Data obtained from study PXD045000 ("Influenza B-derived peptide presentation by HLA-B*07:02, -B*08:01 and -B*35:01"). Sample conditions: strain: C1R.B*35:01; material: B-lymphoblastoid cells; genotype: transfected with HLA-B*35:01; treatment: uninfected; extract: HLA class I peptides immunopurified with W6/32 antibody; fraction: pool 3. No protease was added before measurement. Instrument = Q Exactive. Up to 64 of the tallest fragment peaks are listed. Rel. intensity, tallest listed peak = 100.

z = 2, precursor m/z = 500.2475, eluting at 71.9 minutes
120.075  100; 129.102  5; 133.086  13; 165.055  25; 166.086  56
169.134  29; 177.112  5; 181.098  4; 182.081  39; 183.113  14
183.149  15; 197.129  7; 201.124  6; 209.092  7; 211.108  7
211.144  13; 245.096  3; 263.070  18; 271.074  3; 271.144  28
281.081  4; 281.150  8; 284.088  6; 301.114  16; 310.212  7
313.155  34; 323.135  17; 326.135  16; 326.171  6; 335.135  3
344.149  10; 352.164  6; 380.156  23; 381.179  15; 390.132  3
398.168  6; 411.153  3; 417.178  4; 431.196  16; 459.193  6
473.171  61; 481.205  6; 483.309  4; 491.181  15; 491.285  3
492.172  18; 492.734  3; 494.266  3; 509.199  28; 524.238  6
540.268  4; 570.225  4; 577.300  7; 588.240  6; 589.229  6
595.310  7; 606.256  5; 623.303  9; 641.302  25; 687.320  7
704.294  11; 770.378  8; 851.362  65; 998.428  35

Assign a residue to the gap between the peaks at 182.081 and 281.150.
The difference is 99.069, which corresponds to valine (V), residue mass 99.068.

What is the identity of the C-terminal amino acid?
Y = tyrosine.

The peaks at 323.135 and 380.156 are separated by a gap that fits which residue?
With a residue mass of 57.021, glycine (G) matches the gap of 57.021.

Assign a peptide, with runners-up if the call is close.
[-17.0265]-QPNGEPIVY (prob. 0.99)

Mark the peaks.
y1 182.081; b5 509.199; b4 380.156; b5-NH3 492.172; b3 323.135; y2 281.150; b2 209.092; b6-H2O 588.240; a5 481.205; b6-NH3 589.229; a4 352.164; b6 606.256; a2 181.098; y4 491.285

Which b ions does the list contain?
b2, b3, b4, b5 and b6.

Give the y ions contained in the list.
y1, y2 and y4.

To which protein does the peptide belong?
Ubiquitin carboxyl-terminal hydrolase 42 (USP42, Q9H9J4), residues 346 to 354.

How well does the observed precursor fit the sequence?
The deviation from the calculated m/z of 500.2427 is +9.5 ppm.